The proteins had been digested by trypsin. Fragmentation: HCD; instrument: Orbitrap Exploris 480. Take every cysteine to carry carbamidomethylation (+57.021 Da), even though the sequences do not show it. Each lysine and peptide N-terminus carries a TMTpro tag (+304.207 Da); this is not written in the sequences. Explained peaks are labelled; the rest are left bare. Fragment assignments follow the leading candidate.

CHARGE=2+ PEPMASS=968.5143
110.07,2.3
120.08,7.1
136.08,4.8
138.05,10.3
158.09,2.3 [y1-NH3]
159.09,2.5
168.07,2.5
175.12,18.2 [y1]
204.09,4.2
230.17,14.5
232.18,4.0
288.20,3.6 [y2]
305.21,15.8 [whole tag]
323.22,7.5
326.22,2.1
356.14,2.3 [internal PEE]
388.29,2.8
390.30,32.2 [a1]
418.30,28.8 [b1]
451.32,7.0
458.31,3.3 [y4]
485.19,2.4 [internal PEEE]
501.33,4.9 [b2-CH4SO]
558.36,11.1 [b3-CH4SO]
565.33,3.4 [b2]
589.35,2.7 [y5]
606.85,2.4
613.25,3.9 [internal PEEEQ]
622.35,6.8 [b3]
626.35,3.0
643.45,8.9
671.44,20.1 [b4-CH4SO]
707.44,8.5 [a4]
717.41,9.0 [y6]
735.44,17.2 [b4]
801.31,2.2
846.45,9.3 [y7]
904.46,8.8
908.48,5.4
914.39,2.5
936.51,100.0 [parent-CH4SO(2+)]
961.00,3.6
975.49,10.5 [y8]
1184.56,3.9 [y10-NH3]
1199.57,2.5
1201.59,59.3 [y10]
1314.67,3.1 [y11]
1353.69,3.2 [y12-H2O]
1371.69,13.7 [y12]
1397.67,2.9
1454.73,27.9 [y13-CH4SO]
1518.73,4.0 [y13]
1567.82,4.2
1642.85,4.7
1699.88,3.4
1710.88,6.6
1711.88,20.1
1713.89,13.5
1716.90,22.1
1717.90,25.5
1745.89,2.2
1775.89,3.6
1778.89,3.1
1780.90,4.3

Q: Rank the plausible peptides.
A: IM[Oxidation]GIPEEEQMGLLR
Chance of being right: 0.99

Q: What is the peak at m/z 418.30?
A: For m/z 418.30, the assignment is b1: the first residue (I), charge 1+.

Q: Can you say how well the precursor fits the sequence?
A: The deviation from the calculated m/z of 968.5138 is +0.5 ppm.

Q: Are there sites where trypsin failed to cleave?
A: Missed sites: 0.

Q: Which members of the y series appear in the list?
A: y1, y2, y4, y5, y6, y7, y8, y10, y11, y12 and y13.